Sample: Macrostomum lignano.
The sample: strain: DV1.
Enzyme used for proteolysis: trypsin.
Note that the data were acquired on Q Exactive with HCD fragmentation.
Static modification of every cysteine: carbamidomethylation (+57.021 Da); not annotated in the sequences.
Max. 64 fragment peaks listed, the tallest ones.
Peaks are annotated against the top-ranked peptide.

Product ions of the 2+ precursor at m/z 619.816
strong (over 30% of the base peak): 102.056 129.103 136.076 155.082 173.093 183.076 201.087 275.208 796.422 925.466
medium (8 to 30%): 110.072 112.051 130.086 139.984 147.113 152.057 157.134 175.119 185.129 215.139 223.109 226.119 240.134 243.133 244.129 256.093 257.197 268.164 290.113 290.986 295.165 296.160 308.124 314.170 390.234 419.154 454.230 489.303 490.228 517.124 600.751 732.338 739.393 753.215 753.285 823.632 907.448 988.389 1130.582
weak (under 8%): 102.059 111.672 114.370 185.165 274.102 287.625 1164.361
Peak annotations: 147.113: y_1 | 275.208: y_2 | 390.234: y_3 | 489.303: y_4 | 739.393: y_6 | 796.422: y_7 | 925.466: y_8 | 201.087: b_2 | 314.170: b_3 | 129.103: y_1-H2O | 130.086: y_1-NH3 | 257.197: y_2-H2O | 907.448: y_8-H2O | 454.230: y_8-H2O^2 | 183.076: b_2-H2O | 296.160: b_3-H2O | 102.056: a_1 | 173.093: a_2 | 157.134: int AI-CO | 185.129: int AI | 215.139: int IE-CO | 243.133: int IE | 244.129: int DK | 256.093: int EGS-H2O | 274.102: int EGS | 290.113: int GSY-H2O | 308.124: int GSY | 136.076: Y immonium
Rank 1: EAIEGSYVDKK (99%)
Mods: none
Formula: C54H87N13O20
Calculated monoisotopic mass: 1237.6190 Da
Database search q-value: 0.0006
Precursor neutral mass: 1237.617 Da
Residues whose order the peaks leave open: E1-A2, S6-Y7